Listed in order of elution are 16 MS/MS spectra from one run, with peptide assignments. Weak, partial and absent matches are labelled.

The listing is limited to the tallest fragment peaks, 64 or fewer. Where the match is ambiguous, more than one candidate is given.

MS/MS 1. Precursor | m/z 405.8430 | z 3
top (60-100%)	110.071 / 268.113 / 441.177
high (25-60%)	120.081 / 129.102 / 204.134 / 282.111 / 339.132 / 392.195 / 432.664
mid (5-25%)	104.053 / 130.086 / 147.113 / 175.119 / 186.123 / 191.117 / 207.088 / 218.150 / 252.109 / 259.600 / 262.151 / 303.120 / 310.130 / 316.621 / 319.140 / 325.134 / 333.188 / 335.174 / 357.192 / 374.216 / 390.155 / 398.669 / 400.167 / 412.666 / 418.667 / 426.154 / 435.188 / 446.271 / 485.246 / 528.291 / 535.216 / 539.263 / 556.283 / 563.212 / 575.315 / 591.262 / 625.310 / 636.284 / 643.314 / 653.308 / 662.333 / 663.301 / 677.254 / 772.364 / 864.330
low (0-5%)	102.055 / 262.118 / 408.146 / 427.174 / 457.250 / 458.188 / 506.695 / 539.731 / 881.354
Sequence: HNC[+71.0371]HNFGMGK
Match probability: 90%
Other possibilities: none in contention
Explained peaks: 104.053 is M immonium | 110.071 is H immonium | 120.081 is F immonium | 129.102 is y1-H2O | 130.086 is y1-NH3 | 147.113 is y1 | 186.123 is y2-H2O | 204.134 is y2 | 252.109 is b2 | 262.118 is NF internal | 282.111 is b4^2 | 319.140 is NFG internal | 335.174 is y3 | 339.132 is b5^2 | 392.195 is y4 | 400.167 is prec-NH3^3 | 408.146 is b3-H2O | 412.666 is b6^2 | 426.154 is b3 | 432.664 is b7-NH3^2 | 441.177 is b7^2 | 506.695 is b8^2 | 535.216 is a4 | 539.263 is y5 | 539.731 is y9^2 | 563.212 is b4 | 636.284 is y6-NH3 | 653.308 is y6 | 677.254 is b5 | 881.354 is b7

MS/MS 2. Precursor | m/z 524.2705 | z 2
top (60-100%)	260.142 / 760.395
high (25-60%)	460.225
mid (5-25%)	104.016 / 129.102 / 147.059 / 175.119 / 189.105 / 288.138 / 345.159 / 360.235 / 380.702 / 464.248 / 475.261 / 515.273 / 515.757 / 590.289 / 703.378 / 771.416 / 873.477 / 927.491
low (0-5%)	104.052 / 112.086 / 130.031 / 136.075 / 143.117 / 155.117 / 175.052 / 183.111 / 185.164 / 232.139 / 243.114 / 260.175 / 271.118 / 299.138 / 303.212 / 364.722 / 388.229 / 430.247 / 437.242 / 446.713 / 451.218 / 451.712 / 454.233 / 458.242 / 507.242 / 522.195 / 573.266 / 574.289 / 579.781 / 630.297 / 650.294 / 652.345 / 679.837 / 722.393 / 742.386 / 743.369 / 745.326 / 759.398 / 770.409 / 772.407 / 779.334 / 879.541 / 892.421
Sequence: C[+71.0371]IGIDDKGR
Match probability: 90%
Other possibilities: none in contention
Explained peaks: 112.086 is R-NH3 immonium | 147.059 is a1 | 175.119 is y1 | 232.139 is y2 | 260.142 is a2 | 288.138 is b2 | 345.159 is b3 | 360.235 is y3 | 380.702 is y7^2 | 430.247 is a4 | 437.242 is y8^2 | 458.242 is b4 | 475.261 is y4 | 515.757 is prec-NH3^2 | 573.266 is b5 | 590.289 is y5 | 703.378 is y6 | 742.386 is y7-H2O | 743.369 is y7-NH3 | 760.395 is y7 | 873.477 is y8

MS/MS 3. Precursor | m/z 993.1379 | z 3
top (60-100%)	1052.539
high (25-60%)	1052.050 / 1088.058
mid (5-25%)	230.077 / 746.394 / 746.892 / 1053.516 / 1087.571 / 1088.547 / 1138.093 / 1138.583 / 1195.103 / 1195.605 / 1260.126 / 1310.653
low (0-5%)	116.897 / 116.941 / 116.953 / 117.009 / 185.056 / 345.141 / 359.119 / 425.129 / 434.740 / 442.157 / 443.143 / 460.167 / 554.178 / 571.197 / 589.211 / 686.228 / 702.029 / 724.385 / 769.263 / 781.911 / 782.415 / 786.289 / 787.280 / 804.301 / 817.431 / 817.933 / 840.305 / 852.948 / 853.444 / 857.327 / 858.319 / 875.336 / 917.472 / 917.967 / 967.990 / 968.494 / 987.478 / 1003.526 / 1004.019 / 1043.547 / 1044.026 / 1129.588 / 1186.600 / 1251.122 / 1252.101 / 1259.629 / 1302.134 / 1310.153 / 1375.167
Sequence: NN[+0.9840]ETENTAPATEAAAPAQAQQPATGGRGPR
Match probability: 65%
Other possibilities: N[+0.9840]NETENTAPATEAAAPAQAQQPATGGRGPR, 30%
Explained peaks, assuming the first: 230.077 is b2 | 345.141 is TEN internal | 359.119 is b3 | 434.740 is y9^2 | 442.157 is b4-H2O | 443.143 is b4-NH3 | 460.167 is b4 | 571.197 is b5-H2O | 589.211 is b5 | 686.228 is b6-NH3 | 746.394 is y15^2 | 746.892 is y15^2 iso1 | 781.911 is y16^2 | 782.415 is y16^2 iso1 | 786.289 is b7-H2O | 787.280 is b7-NH3 | 804.301 is b7 | 817.431 is y17^2 | 852.948 is y18^2 | 853.444 is y18^2 iso1 | 857.327 is b8-H2O | 858.319 is b8-NH3 | 875.336 is b8 | 917.472 is y19^2 | 917.967 is y19^2 iso1 | 967.990 is y20^2 | 968.494 is y20^2 iso1 | 987.478 is prec-NH3^3 | 1003.526 is y21^2 | 1052.050 is y22^2 | 1087.571 is y23^2 | 1138.093 is y24^2 | 1186.600 is y25-NH3^2 | 1195.103 is y25^2 | 1195.605 is y25^2 iso1 | 1251.122 is y26-NH3^2 | 1259.629 is y26^2 | 1310.153 is y27^2

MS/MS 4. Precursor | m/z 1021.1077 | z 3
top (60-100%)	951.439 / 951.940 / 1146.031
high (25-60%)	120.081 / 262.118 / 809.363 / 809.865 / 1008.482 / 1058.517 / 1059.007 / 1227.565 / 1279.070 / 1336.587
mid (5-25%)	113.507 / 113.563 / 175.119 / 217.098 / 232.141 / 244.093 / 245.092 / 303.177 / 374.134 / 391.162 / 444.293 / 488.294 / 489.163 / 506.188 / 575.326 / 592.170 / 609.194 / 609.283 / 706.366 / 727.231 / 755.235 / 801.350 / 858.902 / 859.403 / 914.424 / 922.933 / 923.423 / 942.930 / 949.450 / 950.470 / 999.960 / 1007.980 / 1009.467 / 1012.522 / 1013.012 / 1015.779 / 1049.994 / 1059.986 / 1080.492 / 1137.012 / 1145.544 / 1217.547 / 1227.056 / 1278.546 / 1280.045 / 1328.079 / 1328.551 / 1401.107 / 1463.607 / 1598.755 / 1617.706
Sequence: FNEDCYC[+71.0371]TIGQVGNTQHMNEMSGKAGR
Match probability: 75%
Other possibilities: none in contention
Explained peaks: 120.081 is F immonium | 175.119 is y1 | 232.141 is y2 | 244.093 is NE internal | 245.092 is b2-NH3 | 262.118 is b2 | 303.177 is y3 | 374.134 is b3-NH3 | 391.162 is b3 | 488.294 is y5 | 489.163 is b4-NH3 | 506.188 is b4 | 575.326 is y6 | 592.170 is b5-NH3 | 609.194 is b5 | 609.283 is y11^2 | 706.366 is y7 | 755.235 is b6-NH3 | 809.363 is y15^2 | 809.865 is y15^2 iso1 | 858.902 is y16^2 | 859.403 is y16^2 iso1 | 914.424 is y17-NH3^2 | 922.933 is y17^2 | 942.930 is y18-NH3^2 | 949.450 is y9 | 951.439 is y18^2 | 951.940 is y18^2 iso1 | 1007.980 is y19^2 | 1008.482 is y19^2 iso1 | 1049.994 is y20-NH3^2 | 1080.492 is y10 | 1137.012 is y21-NH3^2 | 1217.547 is y11 | 1227.056 is y22^2 | 1617.706 is y15

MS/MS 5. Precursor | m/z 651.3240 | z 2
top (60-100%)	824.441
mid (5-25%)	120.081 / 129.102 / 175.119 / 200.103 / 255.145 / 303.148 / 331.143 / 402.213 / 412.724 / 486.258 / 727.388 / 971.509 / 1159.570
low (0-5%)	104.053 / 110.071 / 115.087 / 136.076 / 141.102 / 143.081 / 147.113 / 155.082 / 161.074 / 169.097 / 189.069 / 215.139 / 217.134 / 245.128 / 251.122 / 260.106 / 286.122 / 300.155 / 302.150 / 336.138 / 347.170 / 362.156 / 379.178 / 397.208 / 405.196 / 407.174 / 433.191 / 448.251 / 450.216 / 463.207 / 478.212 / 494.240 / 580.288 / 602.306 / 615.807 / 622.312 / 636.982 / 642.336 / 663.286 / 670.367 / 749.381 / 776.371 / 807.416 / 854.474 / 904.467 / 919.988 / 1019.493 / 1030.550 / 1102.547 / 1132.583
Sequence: AAGMFPGGYFKR
Match probability: 99%
Other possibilities: none in contention
Explained peaks: 104.053 is M immonium | 115.087 is a2 | 120.081 is F immonium | 136.076 is Y immonium | 143.081 is b2 | 155.082 is PG internal | 161.074 is GM-CO internal | 175.119 is y1 | 189.069 is GM internal | 200.103 is b3 | 217.134 is FP-CO internal | 245.128 is FP internal | 260.106 is AGM internal | 302.150 is FPG internal | 303.148 is a4 | 331.143 is b4 | 336.138 is GMF internal | 407.174 is AGMF internal | 412.724 is y7^2 | 433.191 is GMFP internal | 450.216 is a5 | 478.212 is b5 | 486.258 is y8^2 | 580.288 is y10^2 | 615.807 is y11^2 | 670.367 is y5 | 727.388 is y6 | 807.416 is y7-NH3 | 824.441 is y7 | 971.509 is y8 | 1102.547 is y9 | 1159.570 is y10

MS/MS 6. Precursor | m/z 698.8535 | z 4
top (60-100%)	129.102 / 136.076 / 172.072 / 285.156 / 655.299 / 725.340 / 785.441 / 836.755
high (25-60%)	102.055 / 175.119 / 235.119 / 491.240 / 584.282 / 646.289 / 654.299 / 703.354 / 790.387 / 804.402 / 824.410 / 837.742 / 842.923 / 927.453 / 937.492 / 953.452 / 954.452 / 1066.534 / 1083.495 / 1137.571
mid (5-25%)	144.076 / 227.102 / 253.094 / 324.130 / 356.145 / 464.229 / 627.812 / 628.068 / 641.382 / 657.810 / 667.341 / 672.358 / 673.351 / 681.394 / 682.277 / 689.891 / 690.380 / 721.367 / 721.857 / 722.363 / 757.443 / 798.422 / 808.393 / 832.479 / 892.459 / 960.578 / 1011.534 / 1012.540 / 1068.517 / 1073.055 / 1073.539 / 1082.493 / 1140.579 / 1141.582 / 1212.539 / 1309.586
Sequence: NGIPHEGMYTKQELKELVAYC[+71.0371]AAR
Match probability: 70%
Other possibilities: none in contention
Explained peaks: 102.055 is E immonium | 136.076 is Y immonium | 144.076 is a2 | 172.072 is b2 | 175.119 is y1 | 235.119 is PH internal | 285.156 is b3 | 324.130 is HEG internal | 491.240 is y4 | 627.812 is y21^4 | 628.068 is y21^4 iso1 | 654.299 is y5 | 725.340 is y6 | 804.402 is y20^3 | 824.410 is y7 | 836.755 is y21^3 | 937.492 is y8 | 1066.534 is y9 | 1073.055 is y18^2 | 1137.571 is y19^2

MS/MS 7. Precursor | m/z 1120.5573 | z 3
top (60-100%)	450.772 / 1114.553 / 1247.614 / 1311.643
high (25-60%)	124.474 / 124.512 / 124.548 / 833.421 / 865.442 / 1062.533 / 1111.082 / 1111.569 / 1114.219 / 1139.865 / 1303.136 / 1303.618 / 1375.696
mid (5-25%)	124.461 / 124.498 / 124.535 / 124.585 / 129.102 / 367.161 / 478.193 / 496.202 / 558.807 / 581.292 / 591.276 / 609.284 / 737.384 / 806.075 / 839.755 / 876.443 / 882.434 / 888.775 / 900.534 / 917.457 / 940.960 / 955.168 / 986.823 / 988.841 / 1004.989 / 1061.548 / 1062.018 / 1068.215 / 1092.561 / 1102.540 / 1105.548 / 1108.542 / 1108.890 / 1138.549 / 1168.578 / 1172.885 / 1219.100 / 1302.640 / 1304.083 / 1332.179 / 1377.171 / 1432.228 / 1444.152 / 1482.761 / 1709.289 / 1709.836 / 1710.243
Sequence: SSGYTLKQGTDVLQEASQGYETDGRLASAGIR isolated at M+1
Match probability: 90%
Other possibilities: none in contention
Explained peaks: 450.772 is y9^2 | 478.193 is b5-H2O | 496.202 is b5 | 558.807 is y11^2 | 581.292 is a6 | 591.276 is b6-H2O | 609.284 is b6 | 737.384 is b7 | 865.442 is b8 | 876.443 is y17^2 | 900.534 is y9 | 940.960 is y18^2 | 1004.989 is y19^2 | 1061.548 is y20^2 | 1102.540 is y21-NH3^2 | 1111.082 is y21^2 | 1114.219 is prec-H2O^3 | 1114.553 is prec-NH3^3 | 1138.549 is b11 | 1168.578 is y22^2 | 1219.100 is y23^2 | 1247.614 is y24^2 | 1302.640 is y25-H2O^2 | 1303.136 is y25-NH3^2 | 1311.643 is y25^2 | 1375.696 is y26^2 | 1432.228 is y27^2 | 1482.761 is y28^2

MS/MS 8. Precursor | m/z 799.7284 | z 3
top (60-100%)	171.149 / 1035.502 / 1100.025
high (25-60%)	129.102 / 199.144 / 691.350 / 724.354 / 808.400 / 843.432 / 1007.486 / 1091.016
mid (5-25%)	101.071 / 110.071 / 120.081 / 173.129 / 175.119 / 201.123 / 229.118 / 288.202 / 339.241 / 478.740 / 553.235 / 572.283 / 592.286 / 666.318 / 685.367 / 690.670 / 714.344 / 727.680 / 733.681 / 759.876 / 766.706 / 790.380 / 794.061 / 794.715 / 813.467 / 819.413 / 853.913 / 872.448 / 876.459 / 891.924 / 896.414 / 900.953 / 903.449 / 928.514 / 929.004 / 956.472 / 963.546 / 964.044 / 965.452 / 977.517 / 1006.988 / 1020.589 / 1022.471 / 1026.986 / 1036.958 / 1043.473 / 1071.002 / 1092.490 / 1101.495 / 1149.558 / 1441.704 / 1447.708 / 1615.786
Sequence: VVEGPDDIRSMLEHQVC[+71.0371]GSVR
Match probability: 70%
Other possibilities: none in contention
Explained peaks: 101.071 is Q immonium | 110.071 is H immonium | 171.149 is a2 | 175.119 is y1 | 199.144 is b2 | 201.123 is VE-CO internal | 229.118 is VE internal | 478.740 is y8^2 | 592.286 is y5 | 690.670 is y18^3 | 691.350 is y6 | 733.681 is y19^3 | 766.706 is y20^3 | 794.061 is prec-NH3^3 | 819.413 is y7 | 843.432 is y14^2 | 853.913 is b15^2 | 900.953 is y15^2 | 903.449 is b16^2 | 956.472 is y8 | 1006.988 is y17^2 | 1007.486 is y17^2 iso1 | 1026.986 is y18-NH3^2 | 1035.502 is y18^2 | 1091.016 is y19-H2O^2 | 1100.025 is y19^2 | 1149.558 is y20^2 | 1441.704 is b13

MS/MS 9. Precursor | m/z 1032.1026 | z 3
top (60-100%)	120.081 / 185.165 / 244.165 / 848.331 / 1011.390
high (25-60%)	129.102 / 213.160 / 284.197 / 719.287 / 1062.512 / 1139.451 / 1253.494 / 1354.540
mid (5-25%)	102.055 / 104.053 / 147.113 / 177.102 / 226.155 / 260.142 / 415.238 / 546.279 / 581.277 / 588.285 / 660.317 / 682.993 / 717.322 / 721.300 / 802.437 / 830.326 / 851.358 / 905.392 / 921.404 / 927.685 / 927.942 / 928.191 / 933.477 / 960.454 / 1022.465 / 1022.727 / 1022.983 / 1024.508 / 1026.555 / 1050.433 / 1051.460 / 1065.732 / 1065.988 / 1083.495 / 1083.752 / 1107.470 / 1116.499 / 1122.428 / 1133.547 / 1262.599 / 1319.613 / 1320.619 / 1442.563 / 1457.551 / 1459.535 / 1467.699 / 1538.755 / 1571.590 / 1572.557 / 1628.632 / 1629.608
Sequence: VLAMMKQMEAEGFGNCT[-18.0106]NQYECEAACP[+15.9949]K
Match probability: 40%
Other possibilities: none in contention
Explained peaks: 102.055 is E immonium | 104.053 is M immonium | 120.081 is F immonium | 129.102 is y1-H2O | 147.113 is y1 | 185.165 is a2 | 213.160 is b2 | 260.142 is MK internal | 284.197 is b3 | 415.238 is b4 | 546.279 is b5 | 660.317 is b12^2 | 719.287 is y7-H2O | 802.437 is b7 | 848.331 is y8-H2O | 933.477 is b8 | 1011.390 is y9-H2O | 1062.512 is b9 | 1133.547 is b10 | 1139.451 is y10-H2O | 1253.494 is y11-H2O | 1262.599 is b11 | 1319.613 is b12 | 1320.619 is b12 iso1 | 1354.540 is y12 | 1457.551 is y13 | 1571.590 is y14 | 1628.632 is y15

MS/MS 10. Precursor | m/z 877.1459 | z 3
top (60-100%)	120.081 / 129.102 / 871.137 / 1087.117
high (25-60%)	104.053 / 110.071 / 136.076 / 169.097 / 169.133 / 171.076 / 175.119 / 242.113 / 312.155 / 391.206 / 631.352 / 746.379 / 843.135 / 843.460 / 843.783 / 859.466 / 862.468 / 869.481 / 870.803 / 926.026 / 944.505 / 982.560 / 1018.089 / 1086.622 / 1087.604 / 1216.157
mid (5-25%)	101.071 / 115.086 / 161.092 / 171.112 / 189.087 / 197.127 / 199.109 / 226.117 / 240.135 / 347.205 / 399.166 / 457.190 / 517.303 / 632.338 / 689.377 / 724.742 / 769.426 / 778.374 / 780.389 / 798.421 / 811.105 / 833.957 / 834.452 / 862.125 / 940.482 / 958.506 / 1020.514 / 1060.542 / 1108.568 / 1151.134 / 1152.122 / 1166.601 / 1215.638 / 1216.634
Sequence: TPEEHALLAEALRAELAGNGPSIIR isolated at M+1
Match probability: 90%
Other possibilities: none in contention
Explained peaks: 110.071 is H immonium | 171.112 is a2 | 175.119 is y1 | 199.109 is b2 | 242.113 is GPS internal | 457.190 is b4 | 778.374 is b7 | 833.957 is y16^2 | 834.452 is y16^2 iso1 | 869.481 is y17^2 | 870.803 is prec-H2O^3 | 871.137 is prec-NH3^3 | 926.026 is y18^2 | 982.560 is y19^2 | 1018.089 is y20^2 | 1086.622 is y21^2 | 1087.117 is y21^2 iso1 | 1151.134 is y22^2 | 1215.638 is y23^2

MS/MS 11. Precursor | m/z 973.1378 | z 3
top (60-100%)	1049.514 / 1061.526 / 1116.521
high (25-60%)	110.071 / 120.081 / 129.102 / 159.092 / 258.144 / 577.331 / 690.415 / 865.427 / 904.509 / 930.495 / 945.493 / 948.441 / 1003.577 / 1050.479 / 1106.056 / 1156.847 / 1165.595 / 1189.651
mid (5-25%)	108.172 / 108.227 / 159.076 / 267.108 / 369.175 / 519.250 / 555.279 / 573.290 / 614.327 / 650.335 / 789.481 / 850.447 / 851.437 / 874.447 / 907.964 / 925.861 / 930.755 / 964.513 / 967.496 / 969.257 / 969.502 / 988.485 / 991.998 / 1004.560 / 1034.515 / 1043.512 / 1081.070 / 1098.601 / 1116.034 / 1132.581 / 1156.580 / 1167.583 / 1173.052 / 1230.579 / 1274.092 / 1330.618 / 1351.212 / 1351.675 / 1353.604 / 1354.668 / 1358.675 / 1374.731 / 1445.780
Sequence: TGVLSDIPEN[+0.9840]STYWGMPAFPYKDATR
Match probability: 50%
Other possibilities: none in contention
Explained peaks: 120.081 is F immonium | 159.076 is b2 | 159.092 is W immonium | 258.144 is b3 | 555.279 is b6-H2O | 573.290 is b6 | 850.447 is y7 | 1116.521 is y19^2 | 1165.595 is y10 | 1173.052 is y20^2 | 1230.579 is y21^2 | 1274.092 is y22^2 | 1330.618 is y23^2

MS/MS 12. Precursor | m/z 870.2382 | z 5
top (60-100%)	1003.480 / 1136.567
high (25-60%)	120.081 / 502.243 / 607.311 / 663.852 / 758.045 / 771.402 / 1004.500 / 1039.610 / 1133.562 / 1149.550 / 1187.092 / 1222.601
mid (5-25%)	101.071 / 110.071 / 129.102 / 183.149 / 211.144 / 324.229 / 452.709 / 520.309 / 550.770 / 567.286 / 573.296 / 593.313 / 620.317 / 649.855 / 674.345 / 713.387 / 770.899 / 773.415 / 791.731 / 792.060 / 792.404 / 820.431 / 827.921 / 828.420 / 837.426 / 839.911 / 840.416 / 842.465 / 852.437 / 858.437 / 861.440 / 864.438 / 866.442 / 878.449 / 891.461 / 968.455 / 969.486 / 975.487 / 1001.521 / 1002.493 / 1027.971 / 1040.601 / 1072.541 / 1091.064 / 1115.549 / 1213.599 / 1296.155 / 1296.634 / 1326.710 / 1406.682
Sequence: MADIAHAHGVPLIVDNTFATPINCRPFEWGADIVTHSTTK isolated at M+1
Match probability: 90%
Other possibilities: none in contention
Explained peaks: 110.071 is H immonium | 120.081 is F immonium | 129.102 is y1-H2O | 183.149 is PL-CO internal | 211.144 is PL internal | 324.229 is PLI internal | 452.709 is b9^2 | 502.243 is b5 | 550.770 is b11^2 | 573.296 is y5 | 607.311 is b12^2 | 663.852 is b13^2 | 674.345 is y6 | 713.387 is b14^2 | 758.045 is y20^3 | 770.899 is b15^2 | 771.402 is b15^2 iso1 | 773.415 is y7 | 791.731 is y21^3 | 792.060 is y21^3 iso1 | 827.921 is b16^2 | 828.420 is b16^2 iso1 | 864.438 is y23^3 | 866.442 is prec-H2O^5 | 878.449 is b17^2 | 975.487 is a10 | 1001.521 is y9 | 1003.480 is b10 | 1136.567 is y20^2 | 1187.092 is y21^2 | 1213.599 is b12 | 1222.601 is y22^2 | 1296.155 is y23^2 | 1326.710 is b13

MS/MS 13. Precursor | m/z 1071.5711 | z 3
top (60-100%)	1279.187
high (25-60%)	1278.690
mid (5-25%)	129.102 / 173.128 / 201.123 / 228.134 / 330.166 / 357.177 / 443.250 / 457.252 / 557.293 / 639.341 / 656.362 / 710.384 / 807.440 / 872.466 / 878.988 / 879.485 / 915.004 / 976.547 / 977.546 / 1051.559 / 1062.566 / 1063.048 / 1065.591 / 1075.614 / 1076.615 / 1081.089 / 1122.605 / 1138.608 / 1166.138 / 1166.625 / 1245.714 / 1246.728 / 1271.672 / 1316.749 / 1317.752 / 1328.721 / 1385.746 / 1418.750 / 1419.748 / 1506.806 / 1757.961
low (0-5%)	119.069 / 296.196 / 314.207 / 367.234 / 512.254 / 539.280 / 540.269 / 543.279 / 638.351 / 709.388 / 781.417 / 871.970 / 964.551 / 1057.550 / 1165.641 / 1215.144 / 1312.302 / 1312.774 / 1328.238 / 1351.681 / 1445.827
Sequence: SLELNVPEGIGLSGEKGIPAQ[+0.9840]APFPGPYFVK
Match probability: 45%
Other possibilities: SLELNVPEGIGLSGEKGIPAQAPFPGPYFVK isolated at M+1, 30%
Explained peaks, assuming the first: 129.102 is y1-H2O | 173.128 is a2 | 201.123 is b2 | 228.134 is LN internal | 330.166 is b3 | 357.177 is ELN internal | 443.250 is b4 | 539.280 is b5-H2O | 540.269 is b5-NH3 | 557.293 is b5 | 638.351 is b6-H2O | 639.341 is b6-NH3 | 656.362 is b6 | 710.384 is y6 | 807.440 is y7 | 1051.559 is y9 | 1081.089 is y21^2 | 1122.605 is y10 | 1166.138 is y23^2 | 1271.672 is b26-H2O^2 | 1279.187 is y25^2 | 1328.721 is y26^2 | 1385.746 is y27^2 | 1419.748 is y13 | 1506.806 is y29^2

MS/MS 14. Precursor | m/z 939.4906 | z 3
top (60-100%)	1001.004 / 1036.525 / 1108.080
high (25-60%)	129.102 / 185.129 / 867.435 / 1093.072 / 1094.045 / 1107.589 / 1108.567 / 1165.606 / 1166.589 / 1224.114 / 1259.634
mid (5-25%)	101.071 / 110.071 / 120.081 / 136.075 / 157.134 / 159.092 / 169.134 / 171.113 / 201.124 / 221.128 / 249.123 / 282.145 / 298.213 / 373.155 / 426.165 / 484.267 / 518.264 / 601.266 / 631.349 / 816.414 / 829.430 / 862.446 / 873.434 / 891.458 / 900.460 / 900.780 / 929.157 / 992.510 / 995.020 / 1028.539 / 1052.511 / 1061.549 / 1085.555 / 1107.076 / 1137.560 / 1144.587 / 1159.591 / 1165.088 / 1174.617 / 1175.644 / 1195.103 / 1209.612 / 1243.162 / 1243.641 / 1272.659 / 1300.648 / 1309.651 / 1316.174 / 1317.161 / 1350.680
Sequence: LALADFIAPEGVRDYVGAMAVSIHGSR isolated at M+1
Match probability: 90%
Other possibilities: none in contention
Explained peaks: 110.071 is H immonium | 120.081 is F immonium | 136.075 is Y immonium | 157.134 is a2 | 185.129 is b2 | 298.213 is b3 | 631.349 is b6 | 1001.004 is y19^2 | 1028.539 is y10 | 1036.525 is y20^2 | 1085.555 is y11 | 1093.072 is y21^2 | 1166.589 is y22^2 | 1224.114 is y23^2 | 1259.634 is y24^2 | 1316.174 is y25^2

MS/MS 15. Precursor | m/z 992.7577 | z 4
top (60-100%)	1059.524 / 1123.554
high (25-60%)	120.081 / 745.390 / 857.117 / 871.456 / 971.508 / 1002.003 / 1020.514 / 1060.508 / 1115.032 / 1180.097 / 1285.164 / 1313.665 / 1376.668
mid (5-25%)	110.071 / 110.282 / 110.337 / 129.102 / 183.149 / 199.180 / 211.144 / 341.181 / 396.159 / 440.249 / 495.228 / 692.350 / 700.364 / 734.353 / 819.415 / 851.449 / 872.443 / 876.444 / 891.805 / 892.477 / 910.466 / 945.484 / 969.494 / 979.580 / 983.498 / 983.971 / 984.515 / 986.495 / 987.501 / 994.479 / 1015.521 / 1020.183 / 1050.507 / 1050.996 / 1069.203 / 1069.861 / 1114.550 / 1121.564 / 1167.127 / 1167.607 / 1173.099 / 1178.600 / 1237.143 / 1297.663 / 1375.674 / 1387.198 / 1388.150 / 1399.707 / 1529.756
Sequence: TGLSVAFSFPSTFGPLLQDNFSSEENLRELC[+71.0371]HLLK
Match probability: 30%
Other possibilities: none in contention
Explained peaks: 110.071 is H immonium | 120.081 is F immonium | 129.102 is y1-H2O | 183.149 is PL-CO internal | 211.144 is PL internal | 341.181 is b4-H2O | 440.249 is b5-H2O | 745.390 is b8-H2O | 819.415 is y13-NH3^2 | 857.117 is y21^3 | 871.456 is y14^2 | 910.466 is b9 | 1002.003 is y16^2 | 1020.183 is y26^3 | 1020.514 is y26^3 iso1 | 1050.507 is y17-H2O^2 | 1050.996 is y17-NH3^2 | 1059.524 is y17^2 | 1069.203 is y27^3 | 1114.550 is y18-H2O^2 | 1115.032 is y18-NH3^2 | 1123.554 is y18^2 | 1180.097 is y19^2 | 1285.164 is y21^2 | 1313.665 is y22^2 | 1387.198 is y23^2 | 1399.707 is b14 | 1529.756 is y26^2

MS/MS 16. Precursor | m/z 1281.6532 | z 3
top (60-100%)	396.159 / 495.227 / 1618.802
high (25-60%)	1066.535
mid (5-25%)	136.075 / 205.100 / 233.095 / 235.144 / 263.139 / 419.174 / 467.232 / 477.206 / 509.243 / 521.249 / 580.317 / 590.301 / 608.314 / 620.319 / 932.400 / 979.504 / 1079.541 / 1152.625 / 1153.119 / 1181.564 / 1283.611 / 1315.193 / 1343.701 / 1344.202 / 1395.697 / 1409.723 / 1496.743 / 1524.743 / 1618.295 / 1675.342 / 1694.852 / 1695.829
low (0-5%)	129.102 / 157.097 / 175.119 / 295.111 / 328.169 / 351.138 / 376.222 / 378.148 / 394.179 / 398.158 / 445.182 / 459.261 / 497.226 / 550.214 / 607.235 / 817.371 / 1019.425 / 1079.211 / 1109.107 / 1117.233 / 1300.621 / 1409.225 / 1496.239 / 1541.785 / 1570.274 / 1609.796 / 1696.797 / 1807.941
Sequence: TMYVIPFC[+71.0371]MGPLDSPLAKIGIEITDSPYVVTNMR
Match probability: 90%
Other possibilities: none in contention
Explained peaks: 136.075 is Y immonium | 175.119 is y1 | 205.100 is a2 | 233.095 is b2 | 235.144 is YV-CO internal | 263.139 is YV internal | 295.111 is MY internal | 376.222 is YVI internal | 378.148 is b3-H2O | 394.179 is MYV internal | 396.159 is b3 | 419.174 is PFC[+71.0371] internal | 459.261 is PYVV internal | 467.232 is a4 | 495.227 is b4 | 521.249 is y4 | 550.214 is PFC[+71.0371]M internal | 580.317 is a5 | 590.301 is b5-H2O | 607.235 is PFC[+71.0371]MG internal | 608.314 is b5 | 620.319 is y5 | 979.504 is y8 | 1066.535 is y9 | 1109.107 is y20^2 | 1152.625 is y21^2 | 1153.119 is y21^2 iso1 | 1181.564 is y10 | 1315.193 is y24^2 | 1343.701 is y25^2 | 1344.202 is y25^2 iso1 | 1395.697 is y12 | 1409.225 is y26^2 | 1409.723 is y26^2 iso1 | 1496.239 is y27^2 | 1496.743 is y27^2 iso1 | 1524.743 is y13 | 1609.796 is y29-NH3^2 | 1618.295 is y29^2 | 1694.852 is y15 | 1807.941 is y16

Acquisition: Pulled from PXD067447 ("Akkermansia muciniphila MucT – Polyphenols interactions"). Taxonomy: Akkermansia muciniphila ATCC BAA-835. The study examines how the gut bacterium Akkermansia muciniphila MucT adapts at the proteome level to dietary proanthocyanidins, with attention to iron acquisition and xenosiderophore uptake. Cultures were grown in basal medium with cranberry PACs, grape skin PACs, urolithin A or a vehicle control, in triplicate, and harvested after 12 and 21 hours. Sample conditions: strain: MucT (ATCC BAA-835); material: cells; medium: basal medium; treatment: vehicle control; time: 21 h. The protease used was trypsin. MS instrument: Orbitrap Exploris 480 | fragmentation: HCD.